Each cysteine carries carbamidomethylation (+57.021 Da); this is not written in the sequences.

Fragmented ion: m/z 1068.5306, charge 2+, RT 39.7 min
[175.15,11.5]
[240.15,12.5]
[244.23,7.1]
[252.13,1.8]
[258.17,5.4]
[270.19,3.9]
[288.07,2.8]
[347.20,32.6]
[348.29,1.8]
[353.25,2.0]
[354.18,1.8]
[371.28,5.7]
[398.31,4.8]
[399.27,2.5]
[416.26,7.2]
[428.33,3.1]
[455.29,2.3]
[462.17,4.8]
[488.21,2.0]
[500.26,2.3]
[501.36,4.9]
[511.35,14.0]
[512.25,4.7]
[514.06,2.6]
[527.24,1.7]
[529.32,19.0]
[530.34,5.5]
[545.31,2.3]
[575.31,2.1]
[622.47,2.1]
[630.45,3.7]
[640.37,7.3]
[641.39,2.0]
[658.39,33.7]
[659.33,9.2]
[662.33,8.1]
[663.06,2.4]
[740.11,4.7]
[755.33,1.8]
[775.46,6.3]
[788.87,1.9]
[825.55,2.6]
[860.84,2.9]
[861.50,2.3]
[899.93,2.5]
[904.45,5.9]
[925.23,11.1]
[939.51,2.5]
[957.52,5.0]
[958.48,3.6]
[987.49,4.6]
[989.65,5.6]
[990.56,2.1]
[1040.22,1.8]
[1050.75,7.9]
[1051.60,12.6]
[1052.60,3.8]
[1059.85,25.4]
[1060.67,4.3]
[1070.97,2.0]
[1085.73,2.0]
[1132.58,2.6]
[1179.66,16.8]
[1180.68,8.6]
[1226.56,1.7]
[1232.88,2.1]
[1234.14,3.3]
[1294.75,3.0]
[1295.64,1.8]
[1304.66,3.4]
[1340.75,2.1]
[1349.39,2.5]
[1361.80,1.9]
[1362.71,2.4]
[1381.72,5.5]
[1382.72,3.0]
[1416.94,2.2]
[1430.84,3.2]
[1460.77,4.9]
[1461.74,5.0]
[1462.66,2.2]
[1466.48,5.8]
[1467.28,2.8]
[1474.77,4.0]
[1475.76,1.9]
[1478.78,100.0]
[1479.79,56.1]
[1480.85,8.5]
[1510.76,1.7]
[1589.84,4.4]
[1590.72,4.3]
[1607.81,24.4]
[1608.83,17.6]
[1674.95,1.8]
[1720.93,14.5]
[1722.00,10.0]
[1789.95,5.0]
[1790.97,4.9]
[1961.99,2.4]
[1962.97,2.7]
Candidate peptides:
1. GTEKLEPSDKFEISIDGDR (high)
Formula: C91H146N24O35 | From protein: Titin (TTN, Q8WZ42) | Residues: 9620-9638 | Species: Homo sapiens | Neutral mass: 2135.047 Da | Residues whose order the peaks leave open: G1-T2, G17-D18
Annotation: y1 (175.15), y3 (347.20), y4 (462.17), y5 (575.31), y6 (662.33), y7 (775.46), y8 (904.45), y9 (1051.60), y10 (1179.66), y11 (1294.75), y12 (1381.72), y13 (1478.78), y14 (1607.81), y15 (1720.93), y16++ (925.23), y17++ (989.65), b3 (288.07), b4 (416.26), b5 (529.32), b6 (658.39), b9 (957.52), b10 (1085.73), b12 (1361.80), b13 (1474.77), b15 (1674.95), b16 (1789.95), b18 (1961.99), y13-H2O (1460.77), y13-NH3 (1461.74), y14-H2O (1589.84), b3-H2O (270.19), b4-H2O (398.31), b5-H2O (511.35), b6-H2O (640.37), b8-NH3 (825.55), b9-H2O (939.51), a5 (501.36), a6 (630.45), p-H2O++ (1059.85), b5 isotope (530.34), b6 isotope (659.33), b9 isotope (958.48), y9 isotope (1052.60), y10 isotope (1180.68), y11 isotope (1295.64), y12 isotope (1382.72), y13-NH3 isotope (1462.66), b13 isotope (1475.76), y13 isotope (1479.79), y14 isotope (1608.83), y15 isotope (1722.00), b16 isotope (1790.97), b18 isotope (1962.97)

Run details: The sample was obtained from Homo sapiens. Digestion was done with trypsin. Note that the data were acquired on Orbitrap Fusion Lumos with HCD fragmentation. MS2 resolution: low (0.5 m/z tolerance).